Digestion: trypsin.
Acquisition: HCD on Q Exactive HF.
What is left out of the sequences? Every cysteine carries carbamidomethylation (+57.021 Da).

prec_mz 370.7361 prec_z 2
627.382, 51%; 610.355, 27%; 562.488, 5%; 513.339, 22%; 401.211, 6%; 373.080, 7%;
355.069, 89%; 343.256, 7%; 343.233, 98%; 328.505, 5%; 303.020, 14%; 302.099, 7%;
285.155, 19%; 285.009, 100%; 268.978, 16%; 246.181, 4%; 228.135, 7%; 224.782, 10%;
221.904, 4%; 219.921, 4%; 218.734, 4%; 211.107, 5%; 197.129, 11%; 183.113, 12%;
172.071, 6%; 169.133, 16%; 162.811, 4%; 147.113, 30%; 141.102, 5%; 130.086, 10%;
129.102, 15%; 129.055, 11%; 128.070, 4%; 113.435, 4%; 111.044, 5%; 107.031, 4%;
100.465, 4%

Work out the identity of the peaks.
  147.11 y1
  246.18 y2
  343.23 y3
  513.34 y5
  627.38 y6
  228.14 b2
  285.16 b3
  129.10 y1-H2O
  130.09 y1-NH3
  610.36 y6-NH3
  211.11 b2-NH3
  169.13 int PV-CO
  172.07 int NG
  197.13 int PV

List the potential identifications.
INGLPVK (0.99)

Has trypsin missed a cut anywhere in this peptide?
No missed cleavages.